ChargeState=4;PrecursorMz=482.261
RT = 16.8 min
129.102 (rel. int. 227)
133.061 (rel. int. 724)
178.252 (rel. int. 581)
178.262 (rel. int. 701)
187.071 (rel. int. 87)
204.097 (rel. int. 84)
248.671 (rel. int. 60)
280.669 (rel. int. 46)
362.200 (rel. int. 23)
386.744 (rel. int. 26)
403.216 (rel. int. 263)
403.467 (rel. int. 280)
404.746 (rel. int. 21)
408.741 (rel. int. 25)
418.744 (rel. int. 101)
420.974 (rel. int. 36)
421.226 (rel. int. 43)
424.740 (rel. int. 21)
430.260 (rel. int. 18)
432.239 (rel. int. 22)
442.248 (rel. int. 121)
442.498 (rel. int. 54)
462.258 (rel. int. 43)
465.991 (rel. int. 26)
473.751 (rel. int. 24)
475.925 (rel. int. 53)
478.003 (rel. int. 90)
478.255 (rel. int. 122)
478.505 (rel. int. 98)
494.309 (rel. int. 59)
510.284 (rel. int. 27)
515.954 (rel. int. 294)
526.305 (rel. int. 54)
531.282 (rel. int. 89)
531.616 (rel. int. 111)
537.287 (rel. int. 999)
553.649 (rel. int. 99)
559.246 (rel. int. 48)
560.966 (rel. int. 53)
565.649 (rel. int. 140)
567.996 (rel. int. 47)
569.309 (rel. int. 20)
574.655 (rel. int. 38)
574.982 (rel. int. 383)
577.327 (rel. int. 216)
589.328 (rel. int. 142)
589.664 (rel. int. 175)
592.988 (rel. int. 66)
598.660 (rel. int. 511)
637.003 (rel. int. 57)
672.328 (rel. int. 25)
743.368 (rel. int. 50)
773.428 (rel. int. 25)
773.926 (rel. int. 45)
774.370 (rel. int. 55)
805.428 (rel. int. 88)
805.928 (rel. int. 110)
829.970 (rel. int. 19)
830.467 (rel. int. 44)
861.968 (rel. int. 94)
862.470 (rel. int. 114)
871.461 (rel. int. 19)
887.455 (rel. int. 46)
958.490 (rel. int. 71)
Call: RM(ox)KKYLSKTGREDIAN (confident, 99%)
Elemental formula: C81H140N26O26S; Cleavages seen: 10 of 15; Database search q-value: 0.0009; Protein match: Aconitate hydratase, mitochondrial (ACO2, Q99798); Species: Homo sapiens; Neutral mass: 1925.015 Da
Matched peaks:
m/z 133.061: y1
m/z 187.071: y2-NH3
m/z 204.097: y2
m/z 280.669: b4++
m/z 362.200: b5++
m/z 418.744: b6++
m/z 432.239: b3
m/z 462.258: b7++
m/z 478.003: precursor-NH3++++
m/z 478.255: precursor-NH3++++ 13C
m/z 478.505: precursor-NH3++++ 13C2
m/z 526.305: b8++
m/z 537.287: b13+++
m/z 574.982: b14+++
m/z 598.660: b15+++
m/z 774.370: y7
m/z 805.428: b13++
m/z 805.928: b13++ 13C
m/z 861.968: b14++
m/z 862.470: b14++ 13C

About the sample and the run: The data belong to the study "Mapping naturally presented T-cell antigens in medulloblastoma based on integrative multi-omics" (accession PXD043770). The biological source of the sample is Homo sapiens. Which protease was used? None; the peptides were measured undigested. Instrument: Orbitrap Fusion Lumos, HCD.